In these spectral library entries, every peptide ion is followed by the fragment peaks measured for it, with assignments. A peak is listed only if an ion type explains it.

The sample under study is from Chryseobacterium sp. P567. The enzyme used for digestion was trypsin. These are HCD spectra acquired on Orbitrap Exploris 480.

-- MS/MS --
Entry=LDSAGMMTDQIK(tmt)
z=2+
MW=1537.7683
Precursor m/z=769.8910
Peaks
189.069 | 79 [GM internal]; 201.123 | 96 [a2]; 203.066 | 55 [DS internal]; 216.098 | 174 [SAG internal]; 229.118 | 301 [b2]; 230.170 | 229 [intact tag]; 260.106 | 69 [AGM internal]; 298.139 | 201 [b3-H2O]
316.150 | 195 [b3]; 331.125 | 166 [DSAG internal]; 347.138 | 77 [SAGM internal]; 376.276 | 999 [y1]; 444.209 | 70 [b5]; 489.359 | 503 [y2]; 575.249 | 52 [b6]; 600.391 | 221 [y3-NH3]
617.418 | 650 [y3]; 732.444 | 569 [y4]; 833.491 | 959 [y5]; 946.521 | 66 [y6-H2O]; 964.532 | 778 [y6]; 1095.573 | 198 [y7]; 1152.594 | 394 [y8]; 1223.630 | 55 [y9]
1310.660 | 53 [y10]
Match probability: 99%

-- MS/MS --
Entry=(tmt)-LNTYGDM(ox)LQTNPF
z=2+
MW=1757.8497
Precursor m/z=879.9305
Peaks
120.081 | 55 [F immonium]; 136.076 | 105 [Y immonium]; 212.103 | 81 [NP internal]; 230.170 | 242 [intact tag]; 242.151 | 59 [LQ internal]; 263.139 | 999 [y2]; 320.092 | 112 [GDM(ox) internal]; 343.255 | 92 [b1]
377.183 | 48 [y3]; 457.297 | 87 [b2]; 530.349 | 44 [a3]; 558.344 | 160 [b3]; 693.414 | 53 [a4]; 721.408 | 184 [b4]; 778.433 | 82 [b5]; 893.456 | 469 [b6]
976.497 | 114 [b7-CH4SO]; 1040.492 | 182 [b7]; 1041.495 | 228 [b7 isotope]; 1089.583 | 62 [b8-CH4SO]; 1090.580 | 76 [b8-CH4SO isotope]; 1153.577 | 63 [b8]; 1154.579 | 81 [b8 isotope]
Match probability: 99%

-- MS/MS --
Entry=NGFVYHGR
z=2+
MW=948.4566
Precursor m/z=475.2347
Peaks
110.071 | 217 [H immonium]; 120.081 | 970 [F immonium]; 136.076 | 98 [Y immonium]; 144.077 | 212 [a2]; 172.072 | 439 [b2]; 175.119 | 187 [y1]; 177.102 | 97 [GF-CO internal]; 205.097 | 65 [GF internal]
232.140 | 209 [y2]; 266.635 | 119 [y4++]; 301.129 | 197 [b3-H2O]; 302.113 | 90 [b3-NH3]; 316.169 | 65 [y5++]; 319.140 | 376 [b3]; 352.172 | 148 [y3-NH3]; 369.199 | 422 [y3]
400.198 | 72 [b4-H2O]; 515.235 | 78 [y4-NH3]; 532.262 | 999 [y4]; 614.305 | 68 [y5-NH3]; 631.330 | 848 [y5]; 778.398 | 185 [y6]; 835.418 | 135 [y7]
Match probability: 99%

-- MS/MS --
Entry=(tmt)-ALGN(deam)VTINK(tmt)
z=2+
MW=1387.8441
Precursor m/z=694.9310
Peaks
230.170 | 999 [intact tag]; 273.212 | 160 [a1]; 301.207 | 419 [b1]; 376.276 | 458 [y1]; 414.291 | 228 [b2]; 471.312 | 99 [b3]; 490.319 | 292 [y2]; 586.340 | 711 [b4]
603.404 | 153 [y3]; 668.381 | 196 [b5-NH3]; 685.407 | 195 [b5]; 685.929 | 109 [parent-H2O++]; 704.449 | 272 [y4]; 786.454 | 226 [b6]; 803.518 | 367 [y5]; 899.539 | 128 [b7]
975.566 | 278 [y7]; 1013.585 | 122 [b8]; 1088.651 | 228 [y8]
Match probability: 99%